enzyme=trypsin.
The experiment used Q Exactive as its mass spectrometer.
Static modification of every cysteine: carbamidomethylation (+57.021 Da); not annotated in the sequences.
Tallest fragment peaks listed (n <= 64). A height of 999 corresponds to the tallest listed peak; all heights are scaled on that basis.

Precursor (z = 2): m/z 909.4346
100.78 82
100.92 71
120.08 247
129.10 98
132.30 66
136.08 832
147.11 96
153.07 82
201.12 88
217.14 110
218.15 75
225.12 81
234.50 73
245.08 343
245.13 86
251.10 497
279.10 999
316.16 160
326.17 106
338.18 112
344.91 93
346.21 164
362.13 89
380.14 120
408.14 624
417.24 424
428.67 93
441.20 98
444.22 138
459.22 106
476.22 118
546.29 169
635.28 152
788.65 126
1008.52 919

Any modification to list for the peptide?
None.

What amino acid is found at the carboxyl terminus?
Lysine, written K.

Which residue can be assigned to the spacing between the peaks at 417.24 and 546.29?
The residue matching the gap of 129.05 is glutamate (E), residue mass 129.04.

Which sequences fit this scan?
YDELTSTPFAFEAGAAK (near certain)

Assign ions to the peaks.
  120.08 immonium F
  129.10 y1-H2O+
  136.08 immonium Y
  147.11 y1+
  201.12 y2-NH3+
  217.14 int(PF-CO)
  218.15 y2+
  245.08 int(DE)
  245.13 int(PF)
  251.10 a2+
  279.10 b2+
  316.16 int(PFA)
  346.21 y4+
  380.14 a3+
  408.14 b3+
  417.24 y5+
  546.29 y6+
  1008.52 y10+

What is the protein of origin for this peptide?
Elongation factor G (fusA-1, S6A309, Treponema pedis), residues 580 to 596.

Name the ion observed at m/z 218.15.
m/z 218.15 is identified as y2+, representing the last 2 residues (AK), charge 1+.